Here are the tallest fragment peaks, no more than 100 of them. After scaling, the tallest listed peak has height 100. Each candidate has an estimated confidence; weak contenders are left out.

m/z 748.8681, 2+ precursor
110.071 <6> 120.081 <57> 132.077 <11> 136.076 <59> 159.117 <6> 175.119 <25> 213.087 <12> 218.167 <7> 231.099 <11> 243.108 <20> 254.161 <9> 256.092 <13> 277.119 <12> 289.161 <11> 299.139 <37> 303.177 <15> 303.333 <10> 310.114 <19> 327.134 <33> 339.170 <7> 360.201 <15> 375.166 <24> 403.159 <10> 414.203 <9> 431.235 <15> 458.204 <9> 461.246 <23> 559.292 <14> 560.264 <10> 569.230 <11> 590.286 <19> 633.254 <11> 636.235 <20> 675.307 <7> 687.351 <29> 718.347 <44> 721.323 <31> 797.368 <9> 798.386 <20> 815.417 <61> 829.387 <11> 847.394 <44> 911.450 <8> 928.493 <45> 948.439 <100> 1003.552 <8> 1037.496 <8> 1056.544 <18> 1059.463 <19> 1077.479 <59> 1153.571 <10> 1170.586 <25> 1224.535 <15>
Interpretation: YYNQLQQQQQR
ID confidence: 99%
Modifications: none
Calculated monoisotopic mass: 1495.7168 Da
Precursor mass error: +3.2 ppm
Cleavages seen: 9 of 10
Precursor neutral mass: 1495.722 Da
Order taken from the database: none
Ions assigned:
175.12: y_1
303.18: y_2
431.24: y_3
559.29: y_4
687.35: y_5
815.42: y_6
928.49: y_7
1056.54: y_8
1170.59: y_9
327.13: b_2
569.23: b_4
414.20: y_3-17
798.39: y_6-17
1153.57: y_9-17
299.14: a_2
136.08: immonium Y

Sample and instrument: The digestion used trypsin. The technique used to fragment the peptides was HCD.